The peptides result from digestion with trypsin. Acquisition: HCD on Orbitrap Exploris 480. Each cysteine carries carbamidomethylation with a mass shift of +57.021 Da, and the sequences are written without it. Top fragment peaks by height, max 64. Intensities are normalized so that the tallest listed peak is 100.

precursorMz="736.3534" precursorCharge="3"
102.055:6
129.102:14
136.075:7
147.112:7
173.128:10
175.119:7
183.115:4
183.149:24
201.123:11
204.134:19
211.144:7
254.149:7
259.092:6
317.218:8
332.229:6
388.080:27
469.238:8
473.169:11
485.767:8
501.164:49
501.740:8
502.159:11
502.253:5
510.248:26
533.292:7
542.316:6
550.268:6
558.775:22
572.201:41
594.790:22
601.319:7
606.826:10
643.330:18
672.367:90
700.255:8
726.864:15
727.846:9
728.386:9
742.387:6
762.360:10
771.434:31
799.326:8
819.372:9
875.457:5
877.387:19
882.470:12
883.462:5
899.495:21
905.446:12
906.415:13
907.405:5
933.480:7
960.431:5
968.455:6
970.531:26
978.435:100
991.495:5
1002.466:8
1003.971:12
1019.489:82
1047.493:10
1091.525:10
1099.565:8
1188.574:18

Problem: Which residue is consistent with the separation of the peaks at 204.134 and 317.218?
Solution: The gap is 113.084, which matches leucine or isoleucine (L/I), residue mass 113.084.

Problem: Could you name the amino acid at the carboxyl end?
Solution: K (lysine).

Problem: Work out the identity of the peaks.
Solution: y1+ 147.11 | y2+ 204.13 | y3+ 317.22 | y5+ 533.29 | y7+ 762.36 | y8+ 877.39 | y9+ 978.44 | y10+ 1091.53 | y11+ 1188.57 | y11++ 594.79 | y18++ 968.46 | y19++ 1003.97 | y20++ 1047.49 | b2+ 201.12 | b8+ 742.39 | b9+ 905.45 | b10+ 1019.49 | b10++ 510.25 | b11++ 558.78 | b19++ 1002.47 | y1-H2O+ 129.10 | y9-H2O+ 960.43 | b2-H2O+ 183.12 | b3-H2O+ 254.15 | b10-NH3++ 501.74 | a2+ 173.13 | a10+ 991.50 | internal PI-CO 183.15 | internal PI 211.14 | immonium E 102.06 | immonium Y 136.08

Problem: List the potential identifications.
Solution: LSAAGRGEYNPITDNDSELGK (almost certain)